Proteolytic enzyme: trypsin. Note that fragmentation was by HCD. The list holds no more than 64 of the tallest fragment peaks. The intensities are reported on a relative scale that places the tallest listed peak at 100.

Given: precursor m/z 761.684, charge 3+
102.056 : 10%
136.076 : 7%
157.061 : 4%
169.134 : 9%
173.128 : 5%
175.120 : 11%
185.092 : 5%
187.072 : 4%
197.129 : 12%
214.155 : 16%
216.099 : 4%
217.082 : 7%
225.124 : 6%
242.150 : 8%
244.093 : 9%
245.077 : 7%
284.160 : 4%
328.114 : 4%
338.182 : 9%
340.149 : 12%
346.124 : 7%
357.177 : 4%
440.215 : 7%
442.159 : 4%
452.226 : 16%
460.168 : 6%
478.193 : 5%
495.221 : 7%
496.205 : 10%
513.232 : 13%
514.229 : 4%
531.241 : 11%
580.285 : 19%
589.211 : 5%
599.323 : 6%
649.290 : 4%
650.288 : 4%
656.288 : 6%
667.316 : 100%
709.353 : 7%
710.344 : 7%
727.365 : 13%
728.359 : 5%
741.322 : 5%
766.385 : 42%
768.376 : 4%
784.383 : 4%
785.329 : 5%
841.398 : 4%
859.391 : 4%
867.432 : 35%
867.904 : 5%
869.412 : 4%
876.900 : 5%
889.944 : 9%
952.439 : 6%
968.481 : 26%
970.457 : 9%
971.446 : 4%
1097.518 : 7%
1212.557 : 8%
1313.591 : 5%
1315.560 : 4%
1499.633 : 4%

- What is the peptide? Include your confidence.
  QIDSSPVGGETDETTVSQNYR (99%)

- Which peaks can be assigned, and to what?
  imm. E at 102.056 | imm. Y at 136.076 | int(PV-CO) at 169.134 | y1 at 175.120 | int(SP) at 185.092 | int(GE) at 187.072 | int(PV) at 197.129 | a2 at 214.155 | int(SQ) at 216.099 | int(TD) at 217.082 | b2-NH3 at 225.124 | b2 at 242.150 | int(GGE) at 244.093 | int(DE) at 245.077 | int(SPV) at 284.160 | int(ETD-H2O) at 328.114 | y2 at 338.182 | b3-NH3 at 340.149 | int(ETD) at 346.124 | b3 at 357.177 | int(PVGGE) at 440.215 | y3 at 452.226 | b5-H2O at 513.232 | b5 at 531.241 | y4 at 580.285 | y5-NH3 at 650.288 | y5 at 667.316 | b7-H2O at 709.353 | b7-NH3 at 710.344 | b7 at 727.365 | y13-H2O++ at 741.322 | y6 at 766.385 | b8 at 784.383 | b9 at 841.398 | y7 at 867.432 | y16-H2O++ at 867.904 | y16++ at 876.900 | b10-H2O at 952.439 | y8 at 968.481 | b10 at 970.457 | y9 at 1097.518 | y10 at 1212.557 | y11 at 1313.591 | b13 at 1315.560

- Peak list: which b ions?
  b2, b3, b5, b7, b8, b9, b10 and b13.

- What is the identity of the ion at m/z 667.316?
  The ion y5 accounts for m/z 667.316: the last 5 residues (SQNYR), charge 1+.